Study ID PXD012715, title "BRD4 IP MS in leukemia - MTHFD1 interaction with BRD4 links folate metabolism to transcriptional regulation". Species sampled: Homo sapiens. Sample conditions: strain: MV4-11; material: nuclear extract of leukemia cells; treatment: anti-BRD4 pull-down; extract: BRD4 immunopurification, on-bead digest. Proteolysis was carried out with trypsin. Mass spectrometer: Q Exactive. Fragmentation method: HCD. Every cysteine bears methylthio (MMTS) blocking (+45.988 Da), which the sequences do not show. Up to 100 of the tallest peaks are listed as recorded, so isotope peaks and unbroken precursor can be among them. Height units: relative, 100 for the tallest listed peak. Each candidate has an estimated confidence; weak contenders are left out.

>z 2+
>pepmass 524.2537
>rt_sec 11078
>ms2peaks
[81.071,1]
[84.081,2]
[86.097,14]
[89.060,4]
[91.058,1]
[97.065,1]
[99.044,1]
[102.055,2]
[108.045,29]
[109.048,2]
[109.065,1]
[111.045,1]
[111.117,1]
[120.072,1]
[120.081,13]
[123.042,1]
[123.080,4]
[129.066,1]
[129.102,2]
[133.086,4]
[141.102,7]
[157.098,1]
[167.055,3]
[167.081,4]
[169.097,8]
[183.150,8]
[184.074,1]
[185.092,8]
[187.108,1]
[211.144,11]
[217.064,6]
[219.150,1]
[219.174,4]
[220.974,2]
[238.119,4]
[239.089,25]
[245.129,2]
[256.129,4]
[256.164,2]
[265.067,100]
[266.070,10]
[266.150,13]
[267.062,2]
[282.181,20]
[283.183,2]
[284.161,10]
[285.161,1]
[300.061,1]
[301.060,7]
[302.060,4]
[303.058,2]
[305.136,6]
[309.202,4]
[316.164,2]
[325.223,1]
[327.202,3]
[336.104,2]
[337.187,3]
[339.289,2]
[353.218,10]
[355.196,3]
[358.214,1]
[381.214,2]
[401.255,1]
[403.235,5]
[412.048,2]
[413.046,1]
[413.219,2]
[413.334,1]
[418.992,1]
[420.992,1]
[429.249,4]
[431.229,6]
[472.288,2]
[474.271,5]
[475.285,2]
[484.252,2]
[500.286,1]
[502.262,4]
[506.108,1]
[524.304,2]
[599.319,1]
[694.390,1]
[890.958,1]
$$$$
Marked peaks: immonium L/I at 86.097; immonium F at 120.081; a(2) at 141.102; b(2) at 169.097; b(3)-18 at 238.119; b(3) at 256.129; y(2) at 265.067; y(2) 13C at 266.070; int PSV-18 at 266.150; int PLA at 282.181; int PLA 13C at 283.183; int PSV at 284.161; int PSV 13C at 285.161; a(4) at 327.202; y(3) at 336.104; b(4)-18 at 337.187; b(4) at 355.196; int FPL at 358.214; int FPLA at 429.249; int PSVF at 431.229; a(5) at 474.271; b(5)-18 at 484.252; b(5) at 502.262; b(6) at 599.319; b(7)-18 at 694.390
Call: APSVFPLAPC [0.99]
Precursor error: -0.1 ppm
Intensity explained: 54%
Bond coverage: 7 of 9
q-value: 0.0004
Specificity: one end was not made by the enzyme
Residues whose order the peaks leave open: A1-P2, P9-C10